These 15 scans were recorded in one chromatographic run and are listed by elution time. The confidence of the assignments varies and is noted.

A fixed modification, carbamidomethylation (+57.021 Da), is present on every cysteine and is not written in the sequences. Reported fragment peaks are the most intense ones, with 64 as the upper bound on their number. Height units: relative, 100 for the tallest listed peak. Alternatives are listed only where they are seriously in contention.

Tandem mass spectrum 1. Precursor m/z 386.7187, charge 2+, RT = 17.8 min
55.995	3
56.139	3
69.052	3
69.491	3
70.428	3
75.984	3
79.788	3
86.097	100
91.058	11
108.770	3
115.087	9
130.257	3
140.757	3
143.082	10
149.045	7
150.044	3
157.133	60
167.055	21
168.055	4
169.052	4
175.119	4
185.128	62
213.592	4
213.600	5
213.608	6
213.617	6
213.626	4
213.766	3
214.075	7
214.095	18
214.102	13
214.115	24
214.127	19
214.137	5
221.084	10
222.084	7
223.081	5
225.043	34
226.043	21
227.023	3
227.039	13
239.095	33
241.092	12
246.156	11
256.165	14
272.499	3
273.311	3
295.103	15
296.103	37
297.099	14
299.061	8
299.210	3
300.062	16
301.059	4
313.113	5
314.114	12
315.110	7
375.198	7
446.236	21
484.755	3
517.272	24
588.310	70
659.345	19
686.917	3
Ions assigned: 175.119 y1 | 246.156 y2 | 375.198 y3 | 446.236 y4 | 517.272 y5 | 588.310 y6 | 659.345 y7 | 185.128 b2 | 256.165 b3 | 157.133 a2 | 115.087 internal-AA-CO | 143.082 internal-AA | 86.097 immonium L/I
Ranked matches:
#1 LAAAAEAR | secure, 99%
PTMs: none
Molecular formula: C32H57N11O11
Stretches of unproven order: none

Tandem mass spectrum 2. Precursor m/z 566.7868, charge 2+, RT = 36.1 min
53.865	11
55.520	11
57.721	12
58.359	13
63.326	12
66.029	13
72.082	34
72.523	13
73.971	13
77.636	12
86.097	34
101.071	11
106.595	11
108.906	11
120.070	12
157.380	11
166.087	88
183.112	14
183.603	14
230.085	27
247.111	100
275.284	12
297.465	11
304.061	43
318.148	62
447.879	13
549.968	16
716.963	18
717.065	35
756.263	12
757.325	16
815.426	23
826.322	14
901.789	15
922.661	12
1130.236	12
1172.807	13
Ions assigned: 815.426 y8 | 247.111 b2 | 318.148 b3 | 183.112 b2-CH4SO | 72.082 immonium V | 86.097 immonium L/I | 101.071 immonium Q
Ranked matches:
#1 VM(ox)APAGLDQSK | uncertain, 60%
#2 something else | uncertain, 40%

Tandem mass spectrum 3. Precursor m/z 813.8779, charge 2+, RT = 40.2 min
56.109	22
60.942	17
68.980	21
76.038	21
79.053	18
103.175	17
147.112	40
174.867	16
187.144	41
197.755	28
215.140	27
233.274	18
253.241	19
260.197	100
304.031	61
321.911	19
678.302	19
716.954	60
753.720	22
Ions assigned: 147.112 y1 | 260.197 y2 | 678.302 y11++ | 215.140 b2 | 187.144 a2
Ranked matches:
#1 TLGNDYDKTEDDIK | probable, 90%
PTMs: none
Molecular formula: C68H107N17O29
Stretches of unproven order: T1-L2, N4-D12

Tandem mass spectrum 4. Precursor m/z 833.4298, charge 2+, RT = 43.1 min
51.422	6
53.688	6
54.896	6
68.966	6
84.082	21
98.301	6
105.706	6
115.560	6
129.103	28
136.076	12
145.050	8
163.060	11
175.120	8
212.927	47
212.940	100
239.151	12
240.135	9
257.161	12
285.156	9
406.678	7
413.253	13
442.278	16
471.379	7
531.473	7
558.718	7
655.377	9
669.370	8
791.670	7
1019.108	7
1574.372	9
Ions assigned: 175.120 y1 | 442.278 y4 | 257.161 b2 | 413.253 b4 | 655.377 b6 | 239.151 b2-H2O | 240.135 b2-NH3 | 84.082 immonium K-NH3
Ranked matches:
#1 KQGVLEGDGNPEGPIR | probable, 90%
PTMs: none
Molecular formula: C70H116N22O25
Stretches of unproven order: K1-Q2, G3-V4, L5-E6, G7-E12, G13-I15

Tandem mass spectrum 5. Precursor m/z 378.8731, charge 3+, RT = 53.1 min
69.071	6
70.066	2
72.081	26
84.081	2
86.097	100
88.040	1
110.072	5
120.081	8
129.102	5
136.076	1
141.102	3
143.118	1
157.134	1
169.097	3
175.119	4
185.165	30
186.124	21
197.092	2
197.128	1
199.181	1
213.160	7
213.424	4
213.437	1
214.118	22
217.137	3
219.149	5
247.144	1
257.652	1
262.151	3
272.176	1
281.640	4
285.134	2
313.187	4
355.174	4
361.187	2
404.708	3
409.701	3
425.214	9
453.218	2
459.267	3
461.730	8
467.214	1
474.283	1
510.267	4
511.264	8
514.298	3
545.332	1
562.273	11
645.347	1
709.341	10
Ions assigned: 175.119 y1 | 262.151 y2 | 425.214 y3 | 562.273 y4 | 281.640 y4++ | 709.341 y5 | 355.174 y5++ | 404.708 y6++ | 461.730 y7++ | 511.264 y8++ | 213.160 b2 | 453.218 y7-NH3++ | 185.165 a2 | 186.124 internal-VN-CO | 214.118 internal-VN | 219.149 internal-VF-CO | 247.144 internal-VF | 285.134 internal-FH | 313.187 internal-VNV | 361.187 internal-NVF | 72.081 immonium V | 86.097 immonium L/I | 110.072 immonium H | 120.081 immonium F | 136.076 immonium Y
Ranked matches:
#1 IVNVFHYSR | secure, 99%
PTMs: none
Molecular formula: C53H79N15O13
Stretches of unproven order: none

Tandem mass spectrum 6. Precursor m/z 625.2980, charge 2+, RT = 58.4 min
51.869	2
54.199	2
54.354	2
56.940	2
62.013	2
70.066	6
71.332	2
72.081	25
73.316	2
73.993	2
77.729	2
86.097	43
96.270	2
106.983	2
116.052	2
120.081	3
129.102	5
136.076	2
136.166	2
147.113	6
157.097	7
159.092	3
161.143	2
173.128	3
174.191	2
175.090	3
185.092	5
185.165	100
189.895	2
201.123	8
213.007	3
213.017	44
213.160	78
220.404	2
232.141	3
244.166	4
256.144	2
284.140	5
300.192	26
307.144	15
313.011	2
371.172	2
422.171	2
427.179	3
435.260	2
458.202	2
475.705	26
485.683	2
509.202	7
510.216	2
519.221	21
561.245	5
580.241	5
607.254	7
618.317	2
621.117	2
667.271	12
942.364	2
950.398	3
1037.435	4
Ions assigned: 147.113 y1 | 307.144 y2 | 422.171 y3 | 509.202 y4 | 580.241 y5 | 667.271 y6 | 427.179 y7++ | 950.398 y8 | 475.705 y8++ | 1037.435 y9 | 519.221 y9++ | 213.160 b2 | 300.192 b3 | 129.102 y1-H2O | 510.216 y9-H2O++ | 185.165 a2 | 157.097 internal-SP-CO | 173.128 internal-IS-CO | 185.092 internal-SP | 201.123 internal-IS | 256.144 internal-PW-CO | 284.140 internal-PW | 371.172 internal-SPW | 458.202 internal-SPWS | 70.066 immonium P | 72.081 immonium V | 86.097 immonium L/I | 159.092 immonium W
Ranked matches:
#1 VISPWSASDCK | secure, 99%
PTMs: only the fixed ones
Molecular formula: C54H84N14O18S
Stretches of unproven order: V1-I2

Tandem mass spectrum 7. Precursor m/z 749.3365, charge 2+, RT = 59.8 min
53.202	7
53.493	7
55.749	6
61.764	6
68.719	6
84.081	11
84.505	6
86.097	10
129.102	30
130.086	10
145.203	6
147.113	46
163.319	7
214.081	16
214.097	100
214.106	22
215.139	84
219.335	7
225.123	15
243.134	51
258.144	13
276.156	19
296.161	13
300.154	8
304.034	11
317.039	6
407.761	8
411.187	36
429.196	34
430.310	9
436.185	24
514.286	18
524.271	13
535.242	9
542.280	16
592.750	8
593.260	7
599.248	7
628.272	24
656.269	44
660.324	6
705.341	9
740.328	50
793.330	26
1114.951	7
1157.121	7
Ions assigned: 147.113 y1 | 276.156 y2 | 436.185 y3 | 599.248 y4 | 656.269 y5 | 793.330 y6 | 535.242 y8++ | 592.750 y9++ | 628.272 y10++ | 243.134 b2 | 429.196 b4 | 542.280 b5 | 705.341 b6 | 129.102 y1-H2O | 130.086 y1-NH3 | 258.144 y2-H2O | 225.123 b2-H2O | 296.161 b3-H2O | 411.187 b4-H2O | 524.271 b5-H2O | 215.139 a2 | 514.286 a5 | 740.328 prec-H2O++ | 300.154 internal-LAD | 84.081 immonium K-NH3 | 86.097 immonium L/I
Ranked matches:
#1 ELADLYHGYCEK | secure, 99%
PTMs: only the fixed ones
Molecular formula: C66H96N16O22S
Stretches of unproven order: E1-L2

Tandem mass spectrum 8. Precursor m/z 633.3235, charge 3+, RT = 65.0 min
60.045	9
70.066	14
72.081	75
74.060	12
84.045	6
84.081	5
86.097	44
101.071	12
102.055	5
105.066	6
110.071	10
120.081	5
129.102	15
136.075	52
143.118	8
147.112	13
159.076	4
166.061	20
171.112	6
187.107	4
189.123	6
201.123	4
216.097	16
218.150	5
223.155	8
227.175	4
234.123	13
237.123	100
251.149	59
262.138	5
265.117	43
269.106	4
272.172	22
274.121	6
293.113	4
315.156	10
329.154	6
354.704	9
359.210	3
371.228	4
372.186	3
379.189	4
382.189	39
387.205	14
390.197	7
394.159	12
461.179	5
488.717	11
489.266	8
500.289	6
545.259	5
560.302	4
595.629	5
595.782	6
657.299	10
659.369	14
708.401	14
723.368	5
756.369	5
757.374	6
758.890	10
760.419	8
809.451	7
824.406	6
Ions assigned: 272.172 y2 | 708.401 y6 | 354.704 y6++ | 809.451 y7 | 758.890 y14++ | 824.406 y15++ | 595.629 y16+++ | 251.149 b2 | 382.189 b3 | 488.717 b9++ | 545.259 b10++ | 595.782 b11++ | 223.155 a2 | 60.045 immonium S | 70.066 immonium P | 74.060 immonium T | 84.045 immonium E-H2O | 86.097 immonium L/I | 102.055 immonium E | 110.071 immonium H
Ranked matches:
#1 IHMPDGTSHITPPLEPR | probable, 90%
PTMs: none
Molecular formula: C83H132N24O25S
Stretches of unproven order: P4-H9, P12-E15, P16-R17
Likely co-fragmented peptide: KGDCPVVSQYTGLVQDK, charge 3, m/z 631.98; its peaks: 147.112 y1 | 262.138 y2 | 390.197 y3 | 461.179 b4 | 489.266 y4 | 657.299 b6 | 659.369 y6 | 756.369 b7 | 760.419 y7

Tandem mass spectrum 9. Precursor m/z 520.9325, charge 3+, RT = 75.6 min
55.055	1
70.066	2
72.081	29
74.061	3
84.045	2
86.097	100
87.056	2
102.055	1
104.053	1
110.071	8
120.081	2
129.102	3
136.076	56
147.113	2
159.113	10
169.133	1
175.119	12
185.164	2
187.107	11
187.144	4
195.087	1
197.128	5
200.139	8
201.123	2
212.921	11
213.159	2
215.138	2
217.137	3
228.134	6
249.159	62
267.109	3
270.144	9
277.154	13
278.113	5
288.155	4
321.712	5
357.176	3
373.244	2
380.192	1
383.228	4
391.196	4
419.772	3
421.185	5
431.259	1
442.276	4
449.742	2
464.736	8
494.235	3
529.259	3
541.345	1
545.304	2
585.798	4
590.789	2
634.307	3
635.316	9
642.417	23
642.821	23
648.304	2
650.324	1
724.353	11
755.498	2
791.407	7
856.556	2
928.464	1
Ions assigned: 175.119 y1 | 421.185 y3 | 635.316 y5 | 791.407 y7 | 928.464 y8 | 464.736 y8++ | 529.259 y9++ | 585.798 y10++ | 642.821 y11++ | 724.353 y12++ | 277.154 b2 | 391.196 b3 | 634.307 y11-NH3++ | 249.159 a2 | 185.164 internal-VL-CO | 187.144 internal-LT-CO | 195.087 internal-HG | 197.128 internal-LT-H2O | 200.139 internal-NL-CO | 213.159 internal-VL | 215.138 internal-LT | 228.134 internal-NL | 267.109 internal-EH | 278.113 internal-YN | 357.176 internal-NLE | 380.192 internal-LEH | 494.235 internal-NLEH | 72.081 immonium V | 74.061 immonium T | 84.045 immonium E-H2O | 86.097 immonium L/I | 87.056 immonium N | 102.055 immonium E | 104.053 immonium M | 110.071 immonium H | 136.076 immonium Y
Ranked matches:
#1 LYNLEHGVLTMDR | secure, 99%
PTMs: none
Molecular formula: C68H109N19O21S
Stretches of unproven order: G7-V8, L9-T10, M11-D12

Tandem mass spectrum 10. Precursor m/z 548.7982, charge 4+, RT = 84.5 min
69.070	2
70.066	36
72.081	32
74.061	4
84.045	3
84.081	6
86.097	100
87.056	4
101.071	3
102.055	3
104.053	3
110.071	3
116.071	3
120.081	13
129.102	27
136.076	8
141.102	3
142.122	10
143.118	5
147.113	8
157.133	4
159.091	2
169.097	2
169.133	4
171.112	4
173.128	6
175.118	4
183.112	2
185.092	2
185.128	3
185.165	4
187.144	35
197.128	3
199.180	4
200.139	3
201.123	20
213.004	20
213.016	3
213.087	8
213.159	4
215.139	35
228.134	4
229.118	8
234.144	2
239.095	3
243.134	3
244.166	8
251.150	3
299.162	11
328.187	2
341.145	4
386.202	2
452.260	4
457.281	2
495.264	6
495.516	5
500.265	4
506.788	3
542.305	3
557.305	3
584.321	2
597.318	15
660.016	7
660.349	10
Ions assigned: 175.118 y1 | 500.265 y4 | 597.318 y5 | 299.162 y5++ | 660.016 y18+++ | 495.264 y18++++ | 215.139 b2 | 197.128 b2-H2O | 187.144 a2 | 185.092 internal-PD-CO | 200.139 internal-AK | 213.087 internal-PD | 243.134 internal-EI | 341.145 internal-PDQ | 386.202 internal-KDAA | 70.066 immonium P | 74.061 immonium T | 84.045 immonium E-H2O | 84.081 immonium K-NH3 | 86.097 immonium L/I | 101.071 immonium Q | 102.055 immonium E | 104.053 immonium M | 495.516 y18++++ isotope | 660.349 y18+++ isotope
Ranked matches:
#1 ITPDQTAEIIKDAAKPPPMR | uncertain, 60%
#2 something else | uncertain, 40%

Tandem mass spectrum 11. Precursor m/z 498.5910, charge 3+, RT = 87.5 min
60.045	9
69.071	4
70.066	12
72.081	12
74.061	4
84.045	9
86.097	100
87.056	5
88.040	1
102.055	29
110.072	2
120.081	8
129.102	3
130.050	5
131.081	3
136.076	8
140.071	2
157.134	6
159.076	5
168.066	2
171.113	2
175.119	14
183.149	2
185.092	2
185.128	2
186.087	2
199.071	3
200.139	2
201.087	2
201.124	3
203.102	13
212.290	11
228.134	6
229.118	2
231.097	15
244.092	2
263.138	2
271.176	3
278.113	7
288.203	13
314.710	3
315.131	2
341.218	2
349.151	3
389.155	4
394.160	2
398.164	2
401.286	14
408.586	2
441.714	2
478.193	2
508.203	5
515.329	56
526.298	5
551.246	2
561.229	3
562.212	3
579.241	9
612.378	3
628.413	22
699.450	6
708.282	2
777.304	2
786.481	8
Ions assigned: 175.119 y1 | 288.203 y2 | 401.286 y3 | 515.329 y4 | 628.413 y5 | 314.710 y5++ | 699.450 y6 | 786.481 y7 | 231.097 b2 | 394.160 b3 | 508.203 b4 | 579.241 b5 | 708.282 b6 | 271.176 y2-NH3 | 561.229 b5-H2O | 562.212 b5-NH3 | 777.304 b7-H2O | 74.061 a1 | 203.102 a2 | 551.246 a5 | 131.081 internal-SA-CO | 157.134 internal-AI-CO | 159.076 internal-SA | 185.128 internal-AI | 186.087 internal-NA | 200.139 internal-IN-CO | 201.087 internal-AE | 228.134 internal-IN | 278.113 internal-YN | 315.131 internal-NAE | 341.218 internal-INI | 349.151 internal-YNA | 478.193 internal-EYNA | 60.045 immonium S | 84.045 immonium E-H2O | 86.097 immonium L/I | 87.056 immonium N | 102.055 immonium E | 136.076 immonium Y
Ranked matches:
#1 TEYNAESAINILR | secure, 99%
PTMs: none
Molecular formula: C64H104N18O23
Stretches of unproven order: T1-E2

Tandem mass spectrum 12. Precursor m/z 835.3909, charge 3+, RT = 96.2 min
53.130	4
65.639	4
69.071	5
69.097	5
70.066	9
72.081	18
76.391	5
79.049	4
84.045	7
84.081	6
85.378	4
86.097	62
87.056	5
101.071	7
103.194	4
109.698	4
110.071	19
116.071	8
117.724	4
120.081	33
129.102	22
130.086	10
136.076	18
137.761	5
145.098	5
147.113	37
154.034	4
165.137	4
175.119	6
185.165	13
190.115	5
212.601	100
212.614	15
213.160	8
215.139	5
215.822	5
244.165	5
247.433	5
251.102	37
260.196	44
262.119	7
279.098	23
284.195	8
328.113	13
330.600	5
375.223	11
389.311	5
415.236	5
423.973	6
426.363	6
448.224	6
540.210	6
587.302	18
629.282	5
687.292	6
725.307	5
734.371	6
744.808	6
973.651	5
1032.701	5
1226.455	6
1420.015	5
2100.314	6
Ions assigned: 147.113 y1 | 260.196 y2 | 375.223 y3 | 587.302 y5 | 734.371 y6 | 279.098 b2 | 540.210 b4 | 629.282 b10++ | 129.102 y1-H2O | 130.086 y1-NH3 | 251.102 a2 | 262.119 internal-FN | 284.195 internal-LGL | 328.113 internal-PDD | 415.236 internal-GLFP | 70.066 immonium P | 84.081 immonium K-NH3 | 86.097 immonium L/I | 87.056 immonium N | 110.071 immonium H | 120.081 immonium F | 136.076 immonium Y
Ranked matches:
#1 DYFNKSTTYHDDLGLFPDDIK | probable, 90%
PTMs: none
Molecular formula: C114H162N26O38
Stretches of unproven order: D1-Y2, F3-N4, K5-H10, D11-L15, P17-D18

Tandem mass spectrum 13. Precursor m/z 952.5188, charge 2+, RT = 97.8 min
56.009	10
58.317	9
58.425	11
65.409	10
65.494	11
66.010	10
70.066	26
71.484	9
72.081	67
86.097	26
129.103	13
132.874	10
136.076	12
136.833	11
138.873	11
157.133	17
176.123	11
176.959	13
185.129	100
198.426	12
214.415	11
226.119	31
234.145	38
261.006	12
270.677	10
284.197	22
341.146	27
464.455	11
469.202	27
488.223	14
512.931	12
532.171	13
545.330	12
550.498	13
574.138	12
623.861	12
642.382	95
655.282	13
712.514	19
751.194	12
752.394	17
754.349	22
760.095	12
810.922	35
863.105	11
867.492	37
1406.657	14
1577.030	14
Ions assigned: 234.145 y2 | 545.330 y5 | 642.382 y6 | 867.492 y8 | 810.922 y14++ | 185.129 b2 | 284.197 b3 | 752.394 b7 | 129.103 y1-H2O | 157.133 a2 | 226.119 internal-PQ | 341.146 internal-PQD | 469.202 internal-PQDQ | 655.282 internal-PQDQW | 754.349 internal-PQDQWV | 70.066 immonium P | 72.081 immonium V | 86.097 immonium L/I
Ranked matches:
#1 ALVPQDQWVPQPPTISK | probable, 90%
PTMs: none
Molecular formula: C88H138N22O25
Stretches of unproven order: A1-L2, P4-Q7, W8-V9, P10-Q11, P13-I15, S16-K17

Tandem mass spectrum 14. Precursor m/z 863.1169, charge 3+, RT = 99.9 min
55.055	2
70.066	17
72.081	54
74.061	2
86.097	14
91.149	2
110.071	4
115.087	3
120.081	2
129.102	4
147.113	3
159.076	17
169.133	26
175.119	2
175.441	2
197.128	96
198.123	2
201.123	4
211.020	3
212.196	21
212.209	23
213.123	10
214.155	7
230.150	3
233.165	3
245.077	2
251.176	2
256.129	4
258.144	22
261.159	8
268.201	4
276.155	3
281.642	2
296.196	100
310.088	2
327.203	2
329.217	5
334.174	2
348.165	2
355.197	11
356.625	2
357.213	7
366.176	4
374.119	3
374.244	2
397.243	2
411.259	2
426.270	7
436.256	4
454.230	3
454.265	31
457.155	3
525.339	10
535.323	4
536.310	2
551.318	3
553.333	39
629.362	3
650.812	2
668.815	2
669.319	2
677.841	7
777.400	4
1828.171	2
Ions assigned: 147.113 y1 | 74.061 y1++ | 276.155 y2 | 536.310 y4 | 777.400 y22+++ | 159.076 b2 | 258.144 b3 | 355.197 b4 | 454.265 b5 | 553.333 b6 | 129.102 y1-H2O | 436.256 b5-H2O | 535.323 b6-H2O | 230.150 a3 | 327.203 a4 | 426.270 a5 | 525.339 a6 | 256.129 internal-PGT | 296.196 internal-VPV | 551.318 internal-PVVPGT | 70.066 immonium P | 72.081 immonium V | 86.097 immonium L/I | 120.081 immonium F
Ranked matches:
#1 TGVPVVPGTPGPVESYDKAAEFIEK | probable, 90%
PTMs: none
Molecular formula: C118H183N27O38
Stretches of unproven order: T1-G2, P7-E21, F22-I23

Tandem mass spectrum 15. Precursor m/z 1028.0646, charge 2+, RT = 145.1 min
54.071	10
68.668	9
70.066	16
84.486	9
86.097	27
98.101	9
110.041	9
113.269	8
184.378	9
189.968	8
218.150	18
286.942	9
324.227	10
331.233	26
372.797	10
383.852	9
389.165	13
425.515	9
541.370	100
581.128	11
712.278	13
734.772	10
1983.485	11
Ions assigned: 218.150 y2 | 331.233 y3 | 541.370 y5 | 324.227 internal-IPI | 389.165 internal-ASTE | 70.066 immonium P | 86.097 immonium L/I
Ranked matches:
#1 IASTEGFGSLYAGFIPILAK | uncertain, 60%
#2 something else | uncertain, 40%

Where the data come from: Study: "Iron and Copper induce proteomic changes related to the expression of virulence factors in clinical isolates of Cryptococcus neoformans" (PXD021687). Sample organism: Cryptococcus neoformans VNI. Sample details: strain: clinical isolate 2807 (VNI); material: cytoplasmic protein extract of yeast cells; medium: minimal medium. The proteins had been digested by trypsin. Mass spectrometer used: Q Exactive HF.